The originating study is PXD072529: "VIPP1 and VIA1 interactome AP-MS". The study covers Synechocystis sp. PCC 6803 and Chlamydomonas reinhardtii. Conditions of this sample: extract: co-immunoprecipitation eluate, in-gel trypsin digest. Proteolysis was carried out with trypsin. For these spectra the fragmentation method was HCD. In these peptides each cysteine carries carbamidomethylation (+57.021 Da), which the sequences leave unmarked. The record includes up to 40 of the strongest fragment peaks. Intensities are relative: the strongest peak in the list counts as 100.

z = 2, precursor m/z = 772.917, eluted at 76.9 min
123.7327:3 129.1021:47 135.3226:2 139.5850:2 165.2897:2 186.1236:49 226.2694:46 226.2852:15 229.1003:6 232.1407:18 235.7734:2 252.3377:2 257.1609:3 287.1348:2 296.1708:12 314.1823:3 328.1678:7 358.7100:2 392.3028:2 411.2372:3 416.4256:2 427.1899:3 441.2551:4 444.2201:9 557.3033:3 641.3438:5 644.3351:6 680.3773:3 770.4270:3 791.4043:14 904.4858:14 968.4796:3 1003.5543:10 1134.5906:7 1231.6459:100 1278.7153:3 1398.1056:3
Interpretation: GAGKPMVLFAIP[Oxidation]DGR
Conf.: 0.75
Also possible: GAGKPM[Oxidation]VLFAIPDGR [0.25]
Positional isomers that this scan does not fully resolve.
Peak identities (top candidate): 232.1407: y(2) +GR, 644.3351: y(6), 791.4043: y(7) +F, 904.4858: y(8) +L, 1003.5543: y(9) +V, 1134.5906: y(10) +M, 1231.6459: y(11) +P, 680.3773: y(12) 2+ +K, 314.1823: b(4), 411.2372: b(5) +P, 641.3438: b(7) +MV, 296.1708: b(4)-H2O, 186.1236: int GK, 229.1003: int PM, 257.1609: int AGK, 328.1678: int PMV, 441.2551: int PMVL